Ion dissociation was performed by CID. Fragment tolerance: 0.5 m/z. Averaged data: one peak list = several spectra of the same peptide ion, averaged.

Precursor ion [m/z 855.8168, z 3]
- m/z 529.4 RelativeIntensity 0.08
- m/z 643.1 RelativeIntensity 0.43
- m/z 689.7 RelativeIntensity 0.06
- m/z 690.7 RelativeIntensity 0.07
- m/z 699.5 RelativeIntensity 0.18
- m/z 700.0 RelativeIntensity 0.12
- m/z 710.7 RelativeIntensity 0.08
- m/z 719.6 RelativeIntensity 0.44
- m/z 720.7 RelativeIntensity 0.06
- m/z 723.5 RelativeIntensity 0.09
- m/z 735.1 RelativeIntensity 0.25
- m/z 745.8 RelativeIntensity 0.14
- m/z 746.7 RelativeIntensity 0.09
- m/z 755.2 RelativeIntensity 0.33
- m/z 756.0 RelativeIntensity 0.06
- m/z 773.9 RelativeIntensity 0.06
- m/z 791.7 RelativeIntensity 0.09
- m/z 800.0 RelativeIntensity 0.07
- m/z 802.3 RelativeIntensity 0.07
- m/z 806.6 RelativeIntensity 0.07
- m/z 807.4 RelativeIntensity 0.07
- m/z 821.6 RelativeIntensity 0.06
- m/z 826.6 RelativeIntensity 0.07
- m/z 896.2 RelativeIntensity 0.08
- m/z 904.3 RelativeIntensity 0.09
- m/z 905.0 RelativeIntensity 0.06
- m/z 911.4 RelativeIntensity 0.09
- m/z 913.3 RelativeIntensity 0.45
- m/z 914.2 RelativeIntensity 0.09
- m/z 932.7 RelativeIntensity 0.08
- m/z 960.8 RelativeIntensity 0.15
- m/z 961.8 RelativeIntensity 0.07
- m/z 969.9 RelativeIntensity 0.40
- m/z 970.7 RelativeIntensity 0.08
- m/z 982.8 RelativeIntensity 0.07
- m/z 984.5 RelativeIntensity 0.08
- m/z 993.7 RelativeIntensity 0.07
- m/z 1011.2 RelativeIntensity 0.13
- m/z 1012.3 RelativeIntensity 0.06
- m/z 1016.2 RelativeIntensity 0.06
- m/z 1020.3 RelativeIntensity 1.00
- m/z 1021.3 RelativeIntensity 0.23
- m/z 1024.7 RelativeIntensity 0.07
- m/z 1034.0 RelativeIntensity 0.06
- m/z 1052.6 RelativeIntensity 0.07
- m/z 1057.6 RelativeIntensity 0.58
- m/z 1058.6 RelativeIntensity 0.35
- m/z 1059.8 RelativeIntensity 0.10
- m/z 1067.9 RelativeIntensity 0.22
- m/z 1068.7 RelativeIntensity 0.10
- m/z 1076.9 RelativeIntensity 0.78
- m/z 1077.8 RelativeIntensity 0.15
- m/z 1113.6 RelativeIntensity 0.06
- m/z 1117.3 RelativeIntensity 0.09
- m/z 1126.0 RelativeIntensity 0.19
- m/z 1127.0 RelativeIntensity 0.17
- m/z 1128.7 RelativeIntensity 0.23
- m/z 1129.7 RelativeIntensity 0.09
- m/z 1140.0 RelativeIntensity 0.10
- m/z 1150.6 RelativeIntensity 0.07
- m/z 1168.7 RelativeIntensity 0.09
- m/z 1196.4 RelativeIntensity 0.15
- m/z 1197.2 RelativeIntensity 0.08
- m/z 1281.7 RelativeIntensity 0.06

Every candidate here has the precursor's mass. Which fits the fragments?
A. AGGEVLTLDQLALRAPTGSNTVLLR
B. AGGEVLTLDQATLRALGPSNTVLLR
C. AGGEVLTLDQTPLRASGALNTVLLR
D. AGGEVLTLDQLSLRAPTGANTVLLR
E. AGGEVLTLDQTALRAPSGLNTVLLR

AGGEVLTLDQLALRAPTGSNTVLLR, choice A.

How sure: near certain, 99%
Fragment matches: 1057.6 y10, 529.4 y10++, 1128.7 y11, 643.1 y12++, 699.5 y13++, 735.1 y14++, 791.7 y15++, 913.3 y17++, 969.9 y18++, 1020.3 y19++, 1076.9 y20++, 984.5 b10, 1168.7 b12, 1281.7 b13, 719.6 b14++, 755.2 b15++, 1140.0 b23++, 1196.4 b24++, 904.3 y17-H2O++, 1011.2 y19-H2O++, 1067.9 y20-H2O++, 1117.3 y21-H2O++, 723.5 b8-H2O, 710.7 b14-H2O++, 960.8 y18-H2O++ or y9, 1058.6 y10 isotope, 1129.7 y11 isotope